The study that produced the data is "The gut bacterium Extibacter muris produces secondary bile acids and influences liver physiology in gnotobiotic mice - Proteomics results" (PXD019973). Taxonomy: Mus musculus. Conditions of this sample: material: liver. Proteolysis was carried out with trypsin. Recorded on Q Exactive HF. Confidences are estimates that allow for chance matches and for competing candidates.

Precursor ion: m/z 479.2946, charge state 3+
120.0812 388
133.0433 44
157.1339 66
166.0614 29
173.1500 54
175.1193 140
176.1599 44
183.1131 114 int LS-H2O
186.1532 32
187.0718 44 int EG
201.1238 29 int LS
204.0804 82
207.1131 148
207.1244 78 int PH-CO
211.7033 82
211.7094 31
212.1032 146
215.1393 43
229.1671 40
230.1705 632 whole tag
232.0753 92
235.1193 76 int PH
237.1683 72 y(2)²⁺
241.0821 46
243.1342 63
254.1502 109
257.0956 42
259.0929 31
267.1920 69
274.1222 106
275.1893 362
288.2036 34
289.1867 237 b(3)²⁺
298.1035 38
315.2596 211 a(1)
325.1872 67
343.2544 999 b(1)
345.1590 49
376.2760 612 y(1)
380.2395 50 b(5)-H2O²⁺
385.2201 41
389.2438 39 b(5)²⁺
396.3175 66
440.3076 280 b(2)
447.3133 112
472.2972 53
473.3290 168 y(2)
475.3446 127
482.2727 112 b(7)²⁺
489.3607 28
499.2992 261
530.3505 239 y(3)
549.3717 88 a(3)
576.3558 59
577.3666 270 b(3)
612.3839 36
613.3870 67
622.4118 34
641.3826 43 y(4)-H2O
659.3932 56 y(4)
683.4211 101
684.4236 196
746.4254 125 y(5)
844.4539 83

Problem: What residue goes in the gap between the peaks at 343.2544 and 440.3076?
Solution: The difference is 97.0532, which corresponds to proline (P), residue mass 97.0528.

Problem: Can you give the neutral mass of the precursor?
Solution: The expression (m/z − 1.00728) × 3 evaluates to 1434.862 Da.

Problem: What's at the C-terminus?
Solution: It is lysine (K).

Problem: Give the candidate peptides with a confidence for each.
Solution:
#1 [+229.1629]-IPHLSEGPK[+229.1629] - 0.99

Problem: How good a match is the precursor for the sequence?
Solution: Since the calculated m/z is 479.2940, the error works out to +1.3 ppm.